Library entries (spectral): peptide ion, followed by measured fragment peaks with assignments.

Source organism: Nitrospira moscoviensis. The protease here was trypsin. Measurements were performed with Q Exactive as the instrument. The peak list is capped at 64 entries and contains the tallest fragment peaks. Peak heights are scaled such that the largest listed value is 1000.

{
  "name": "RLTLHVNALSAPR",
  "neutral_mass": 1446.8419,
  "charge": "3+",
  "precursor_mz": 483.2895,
  "MZ": [101.072, 102.055, 110.072, 112.087, 115.087, 120.081, 129.103, 130.065, 130.087, 136.076, 140.082, 141.066, 144.081, 147.113, 157.134, 158.093, 159.092, 170.060, 171.092, 173.129, 175.119, 182.061, 186.088, 201.124, 207.613, 214.119, 225.110, 226.119, 253.106, 255.145, 272.172, 284.177, 295.145, 297.198, 311.196, 326.184, 343.208, 354.214, 360.730, 371.240, 400.201, 401.175, 414.272, 417.752, 428.196, 430.242, 440.298, 453.272, 456.330, 472.212, 502.335, 539.332, 543.325, 593.388, 614.363, 621.384, 655.451, 711.378, 728.406, 739.373, 768.533, 803.442, 806.514, 827.476],
  "abundance": [40, 29, 1000, 33, 30, 89, 241, 32, 80, 57, 31, 31, 382, 102, 51, 61, 70, 37, 78, 95, 123, 37, 55, 35, 77, 50, 61, 59, 114, 240, 93, 36, 35, 94, 296, 33, 33, 45, 52, 46, 49, 40, 113, 149, 50, 254, 45, 62, 162, 33, 35, 60, 148, 77, 155, 283, 47, 43, 326, 54, 37, 53, 71, 80],
  "label": ["", "", "immonium H", "immonium R-17", "", "", "", "", "", "", "", "", "", "", "", "y1-17", "", "", "", "internal LS-28", "y1", "", "internal NA", "internal LS", "", "internal VN", "", "", "", "y2-17", "y2", "", "", "", "b5^2", "y3-17", "y3", "b3-17", "b6^2", "b3", "", "", "", "b7^2", "", "y4", "", "b8^2", "", "", "", "", "y5", "a5", "y6", "b5", "", "y7-17", "y7", "", "", "", "", "y8"]
}
Match confidence: confident